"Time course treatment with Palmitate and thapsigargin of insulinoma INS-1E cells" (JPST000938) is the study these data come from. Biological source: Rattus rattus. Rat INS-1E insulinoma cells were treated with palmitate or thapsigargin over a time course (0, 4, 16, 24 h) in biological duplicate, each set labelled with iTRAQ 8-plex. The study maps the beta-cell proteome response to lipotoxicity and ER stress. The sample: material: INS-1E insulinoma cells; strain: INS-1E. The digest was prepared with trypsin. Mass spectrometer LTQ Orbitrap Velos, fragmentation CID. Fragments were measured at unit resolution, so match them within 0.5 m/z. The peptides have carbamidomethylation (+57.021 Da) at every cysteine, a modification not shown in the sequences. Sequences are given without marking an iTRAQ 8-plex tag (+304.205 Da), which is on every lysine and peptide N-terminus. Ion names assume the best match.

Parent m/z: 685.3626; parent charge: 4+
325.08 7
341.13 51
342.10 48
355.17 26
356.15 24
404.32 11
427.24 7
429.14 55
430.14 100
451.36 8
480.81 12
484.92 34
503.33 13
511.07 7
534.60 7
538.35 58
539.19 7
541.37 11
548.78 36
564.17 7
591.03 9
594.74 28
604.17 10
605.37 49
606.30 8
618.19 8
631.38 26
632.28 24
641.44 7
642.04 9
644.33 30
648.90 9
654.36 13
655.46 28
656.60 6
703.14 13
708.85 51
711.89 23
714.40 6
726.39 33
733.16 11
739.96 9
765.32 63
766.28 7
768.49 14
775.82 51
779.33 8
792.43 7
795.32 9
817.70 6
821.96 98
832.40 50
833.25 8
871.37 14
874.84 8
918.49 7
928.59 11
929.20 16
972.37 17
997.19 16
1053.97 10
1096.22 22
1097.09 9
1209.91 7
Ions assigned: 430.14: y11 3+ | 821.96: y14 2+ | 765.32: y13 2+ | 538.35: y9 2+ | 708.85: y12 2+ | 775.82: b11 2+ | 832.40: b12 2+ | 548.78: y14 3+ or b7 2+ | 726.39: b10 2+ | 644.33: y11 2+ | 594.74: y10 2+ | 972.37: y17 2+ | 929.20: y16 2+ | 871.37: y15 2+ or y7-H2O | 703.14: y18 3+ | 503.33: b2 | 480.81: y8 2+ | 733.16: y6 | 404.32: b1 | 1053.97: y18 2+ | 648.90: y17 3+ | 795.32: b4 | 779.33: y20 3+ | 618.19: y5 | 1209.91: b8
Candidate: VVEYSDVILEVLDARDP(+15.99)LGCR
How sure: 70%
Neutral mass: 2737.421 Da